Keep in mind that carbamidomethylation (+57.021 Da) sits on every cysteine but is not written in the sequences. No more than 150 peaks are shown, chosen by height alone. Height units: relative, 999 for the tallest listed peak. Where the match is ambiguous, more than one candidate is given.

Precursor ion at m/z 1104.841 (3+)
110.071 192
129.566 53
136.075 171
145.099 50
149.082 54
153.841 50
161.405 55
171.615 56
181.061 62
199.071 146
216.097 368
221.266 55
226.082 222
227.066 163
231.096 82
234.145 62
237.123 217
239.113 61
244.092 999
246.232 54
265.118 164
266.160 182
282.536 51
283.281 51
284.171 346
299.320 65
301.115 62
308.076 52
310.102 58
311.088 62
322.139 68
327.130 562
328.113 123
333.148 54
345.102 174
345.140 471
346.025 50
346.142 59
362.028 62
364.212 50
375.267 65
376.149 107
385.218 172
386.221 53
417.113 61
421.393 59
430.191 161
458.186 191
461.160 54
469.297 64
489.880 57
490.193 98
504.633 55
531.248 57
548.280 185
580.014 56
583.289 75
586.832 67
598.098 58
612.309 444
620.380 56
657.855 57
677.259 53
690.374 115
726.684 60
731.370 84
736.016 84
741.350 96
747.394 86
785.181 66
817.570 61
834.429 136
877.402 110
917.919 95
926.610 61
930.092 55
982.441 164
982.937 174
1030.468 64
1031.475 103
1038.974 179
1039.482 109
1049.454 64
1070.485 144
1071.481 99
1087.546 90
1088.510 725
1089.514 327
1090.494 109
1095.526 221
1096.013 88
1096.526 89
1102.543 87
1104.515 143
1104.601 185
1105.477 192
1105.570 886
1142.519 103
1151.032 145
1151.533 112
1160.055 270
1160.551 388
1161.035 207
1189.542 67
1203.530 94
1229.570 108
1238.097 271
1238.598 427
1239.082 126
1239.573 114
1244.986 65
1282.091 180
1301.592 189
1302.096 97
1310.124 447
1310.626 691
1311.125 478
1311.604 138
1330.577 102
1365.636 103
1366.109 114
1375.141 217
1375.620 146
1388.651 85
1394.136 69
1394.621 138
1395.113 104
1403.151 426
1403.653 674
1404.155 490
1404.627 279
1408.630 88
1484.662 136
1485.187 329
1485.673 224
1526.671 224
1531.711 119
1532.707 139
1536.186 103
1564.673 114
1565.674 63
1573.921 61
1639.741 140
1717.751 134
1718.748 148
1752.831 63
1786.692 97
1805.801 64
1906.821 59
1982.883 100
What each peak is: y2 +HK (284.17), y3 +T (385.22), y4 +Y (548.28), y8 (877.40), y10 +PG (1031.48), y11 +G (1088.51), y12 +D (1203.53), y15 +PYT (1564.67), y17 2+ +NR (917.92), y18 2+ +E (982.44), y19 2+ +L (1038.97), y20 2+ +I (1095.53), y21 2+ +E (1160.06), y23 2+ +GV (1238.10), y25 2+ +GS (1310.12), y27 2+ +GE (1403.15), y28 2+ +Y (1484.66), b2 +NE (244.09), b3 +T (345.14), y2-H2O (266.16), y4-NH3 (531.25), y11-H2O (1070.49), y19-NH3 2+ (1030.47), y21-H2O 2+ (1151.03), y23-NH3 2+ (1229.57), y25-NH3 2+ (1301.59), y26-H2O 2+ (1365.64), y26-NH3 2+ (1366.11), y27-H2O 2+ (1394.14), y27-NH3 2+ (1394.62), y29-NH3 2+ (1526.67), b2-H2O (226.08), b2-NH3 (227.07), b3-H2O (327.13), b3-NH3 (328.11), b4-H2O (490.19), a2 (216.10), internal ET (231.10), internal TY-CO (237.12), internal TH (239.11), internal TY (265.12), internal TYG (322.14), Imm-H (110.07), Imm-Y (136.08), b3 13C (346.14), y3 13C (386.22), y18 2+ 13C (982.94), y19 2+ 13C (1039.48), y11-H2O 13C (1071.48), y11 13C (1089.51), y21-H2O 2+ 13C (1151.53), y21 2+ 13C (1160.55), y23 2+ 13C (1238.60), y25-NH3 2+ 13C (1302.10), y25 2+ 13C (1310.63), y25 2+ 13C2 (1311.13), y27-NH3 2+ 13C (1395.11), y27 2+ 13C (1403.65), y27 2+ 13C2 (1404.16), y15 13C (1565.67)
Leading candidate: NETYGEGSGVEILENRPYTDGPGGSGQYTHK (prob. 0.99)
Modified residues: none
Molecular formula: C141H210N40O53
Share of listed intensity explained: 59%
Bonds covered: 18 of 30
Taxon: Homo sapiens
Measured neutral mass: 3311.501 Da

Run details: Sample from Homo sapiens. Sample conditions: clinical group: histologically normal; time: adult; material: retina; extract: basic reversed-phase peptide fractionation; method: basic reversed-phase fractionation, LTQ Orbitrap Elite; fraction: 01. The protease here was trypsin. These are HCD spectra.